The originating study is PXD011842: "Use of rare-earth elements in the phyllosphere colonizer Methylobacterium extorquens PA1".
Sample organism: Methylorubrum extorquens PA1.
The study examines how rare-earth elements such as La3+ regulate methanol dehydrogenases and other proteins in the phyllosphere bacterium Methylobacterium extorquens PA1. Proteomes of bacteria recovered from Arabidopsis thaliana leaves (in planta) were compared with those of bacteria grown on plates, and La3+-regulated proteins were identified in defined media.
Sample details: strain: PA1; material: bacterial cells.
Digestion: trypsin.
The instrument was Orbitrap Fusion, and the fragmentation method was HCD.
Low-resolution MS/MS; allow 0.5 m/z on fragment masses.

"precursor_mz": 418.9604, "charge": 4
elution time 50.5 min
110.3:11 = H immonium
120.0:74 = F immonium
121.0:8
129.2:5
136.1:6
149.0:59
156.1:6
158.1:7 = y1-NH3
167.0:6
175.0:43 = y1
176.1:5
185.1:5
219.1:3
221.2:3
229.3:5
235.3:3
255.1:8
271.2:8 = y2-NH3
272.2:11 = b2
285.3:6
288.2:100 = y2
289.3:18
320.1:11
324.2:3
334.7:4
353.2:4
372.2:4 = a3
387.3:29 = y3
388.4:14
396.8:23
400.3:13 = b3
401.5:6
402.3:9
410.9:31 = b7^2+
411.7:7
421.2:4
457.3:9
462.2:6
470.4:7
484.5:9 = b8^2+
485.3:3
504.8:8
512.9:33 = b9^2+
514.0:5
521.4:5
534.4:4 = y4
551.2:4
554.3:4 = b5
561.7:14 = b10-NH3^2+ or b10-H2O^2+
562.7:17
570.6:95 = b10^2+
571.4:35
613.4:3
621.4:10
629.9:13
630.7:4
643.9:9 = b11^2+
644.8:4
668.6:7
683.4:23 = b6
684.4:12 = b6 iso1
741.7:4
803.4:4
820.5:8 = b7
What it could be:
- DRQPGEHFGDFVIR, 99%
Chemical formula: C74H109N23O22 | Precursor mass error: +0.4 ppm | Intensity explained: 59% | Bonds covered: 11 of 13 | Protein match: Sulfite reductase [NADPH] hemoprotein beta-component (cysI, A9W4X6) | Residues: 576-589 | Organism: Methylorubrum extorquens | Measured neutral mass: 1671.812 Da | Residues whose order the peaks leave open: D1-R2, P4-G5